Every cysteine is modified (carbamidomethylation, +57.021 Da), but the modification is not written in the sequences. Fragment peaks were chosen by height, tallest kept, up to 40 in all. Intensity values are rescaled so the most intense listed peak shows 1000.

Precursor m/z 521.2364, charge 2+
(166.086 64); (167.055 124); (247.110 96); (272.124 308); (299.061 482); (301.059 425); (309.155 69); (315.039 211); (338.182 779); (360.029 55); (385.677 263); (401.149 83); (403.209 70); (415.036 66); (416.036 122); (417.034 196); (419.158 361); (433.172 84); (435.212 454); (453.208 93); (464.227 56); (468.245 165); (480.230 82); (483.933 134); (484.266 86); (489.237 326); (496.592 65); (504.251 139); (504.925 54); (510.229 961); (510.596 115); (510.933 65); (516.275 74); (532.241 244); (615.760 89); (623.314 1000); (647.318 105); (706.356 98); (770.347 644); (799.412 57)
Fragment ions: y2 (338.182), y3 (453.208), y4 (510.229), y5 (623.314), y6 (770.347), y6 2+ (385.677), y7 2+ (435.212), b3 (272.124), b4 (419.158), b5 (532.241), b4-H2O (401.149), b5-CH4SO (468.245), a5 (504.251), precursor-CH4SO 2+ (489.237), internal VM[+15.9949] (247.110), internal M[+15.9949]LGD (433.172)
Proposed sequence: GDVM[+15.9949]LGDYR
Match confidence: 99%
Close rivals: none found
Mods: oxidation on M4
Elemental formula: C43H68N12O16S
Backbone bonds with an ion: 6 of 8
Precursor neutral mass: 1040.458 Da
Order not shown by the fragments: G1-D2, Y8-R9

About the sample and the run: The sample derives from Homo sapiens. Fragmentation | HCD.